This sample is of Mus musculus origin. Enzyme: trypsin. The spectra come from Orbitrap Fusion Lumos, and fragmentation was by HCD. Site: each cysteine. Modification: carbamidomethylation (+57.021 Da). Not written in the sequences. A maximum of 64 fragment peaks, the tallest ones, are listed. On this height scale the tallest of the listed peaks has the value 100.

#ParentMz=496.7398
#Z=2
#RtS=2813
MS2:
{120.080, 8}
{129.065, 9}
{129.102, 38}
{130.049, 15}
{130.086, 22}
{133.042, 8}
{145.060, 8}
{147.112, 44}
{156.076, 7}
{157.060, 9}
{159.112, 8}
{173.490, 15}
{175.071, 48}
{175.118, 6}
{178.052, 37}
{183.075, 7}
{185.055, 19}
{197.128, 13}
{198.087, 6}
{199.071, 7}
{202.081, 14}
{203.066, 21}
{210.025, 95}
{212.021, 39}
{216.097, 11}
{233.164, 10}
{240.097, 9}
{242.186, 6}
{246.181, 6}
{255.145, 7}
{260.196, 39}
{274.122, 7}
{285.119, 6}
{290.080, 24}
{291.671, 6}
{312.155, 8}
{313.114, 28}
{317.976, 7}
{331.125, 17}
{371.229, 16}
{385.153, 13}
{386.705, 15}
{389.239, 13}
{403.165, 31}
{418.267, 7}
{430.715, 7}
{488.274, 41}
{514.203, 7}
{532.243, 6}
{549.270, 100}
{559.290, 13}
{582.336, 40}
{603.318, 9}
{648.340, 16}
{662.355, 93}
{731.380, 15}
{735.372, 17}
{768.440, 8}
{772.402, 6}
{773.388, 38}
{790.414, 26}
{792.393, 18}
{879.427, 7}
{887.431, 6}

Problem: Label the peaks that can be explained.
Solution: 147.112 = y1 +K, 260.196 = y2 +L, 389.239 = y3 +E, 549.270 = y4 +C, 662.355 = y5 +I, 790.414 = y6 +Q, 203.066 = b2 +DS, 331.125 = b3 +Q, 129.102 = y1-18, 130.086 = y1-17, 242.186 = y2-18, 371.229 = y3-18, 532.243 = y4-17, 772.402 = y6-18, 773.388 = y6-17, 386.705 = y6-18^2, 430.715 = y7-17^2, 185.055 = b2-18, 313.114 = b3-18, 175.071 = a2, 198.087 = SQ-18 internal, 216.097 = SQ internal, 274.122 = IC internal, 290.080 = CE internal, 385.153 = ICE-18 internal, 403.165 = ICE internal, 133.042 = imm. C(cam)

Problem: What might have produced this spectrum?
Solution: DSQICELK [0.99]